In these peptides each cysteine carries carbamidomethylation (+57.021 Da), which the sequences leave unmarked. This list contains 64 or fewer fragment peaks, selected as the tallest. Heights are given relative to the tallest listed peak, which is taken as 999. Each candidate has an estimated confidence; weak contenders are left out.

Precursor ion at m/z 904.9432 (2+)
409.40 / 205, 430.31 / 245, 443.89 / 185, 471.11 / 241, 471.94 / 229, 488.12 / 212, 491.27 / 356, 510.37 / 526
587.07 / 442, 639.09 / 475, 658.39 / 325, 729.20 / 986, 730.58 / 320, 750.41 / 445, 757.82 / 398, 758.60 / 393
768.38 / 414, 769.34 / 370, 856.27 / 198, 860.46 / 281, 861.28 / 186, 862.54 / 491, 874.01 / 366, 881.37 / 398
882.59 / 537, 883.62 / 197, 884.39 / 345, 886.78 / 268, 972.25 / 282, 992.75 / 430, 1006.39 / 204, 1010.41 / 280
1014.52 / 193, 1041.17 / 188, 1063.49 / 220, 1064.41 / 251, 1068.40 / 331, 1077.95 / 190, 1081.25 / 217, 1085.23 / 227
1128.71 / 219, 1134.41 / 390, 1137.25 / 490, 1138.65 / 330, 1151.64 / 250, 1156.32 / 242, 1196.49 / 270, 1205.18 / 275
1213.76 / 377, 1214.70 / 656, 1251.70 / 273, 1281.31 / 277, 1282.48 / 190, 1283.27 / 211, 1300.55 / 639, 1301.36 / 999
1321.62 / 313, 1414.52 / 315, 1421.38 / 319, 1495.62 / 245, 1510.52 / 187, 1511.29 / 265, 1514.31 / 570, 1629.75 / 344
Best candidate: YMTISGFQIEETIDR(+6) (prob. 99%)
Formula: C73[13C]6H123N19O27S
Mass error: -2.2 ppm
Order not shown by the fragments: Y1-M2, T3-I4, F7-Q8, I13-R15
Assigned peaks: 409.40 -> y3, 510.37 -> y4, 639.09 -> y5, 768.38 -> y6, 881.37 -> y7, 1156.32 -> y9, 1213.76 -> y10, 1300.55 -> y11, 757.82 -> y13 2+, 1196.49 -> y10-NH3, 491.27 -> b4-H2O, 1495.62 -> b13-H2O

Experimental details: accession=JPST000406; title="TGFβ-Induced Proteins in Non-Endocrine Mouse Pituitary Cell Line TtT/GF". The specimen is from Mus musculus. Protein digestion was performed with trypsin. Tandem mass spectra were obtained on LTQ Orbitrap. Fragments were measured at unit resolution, so match them within 0.5 m/z.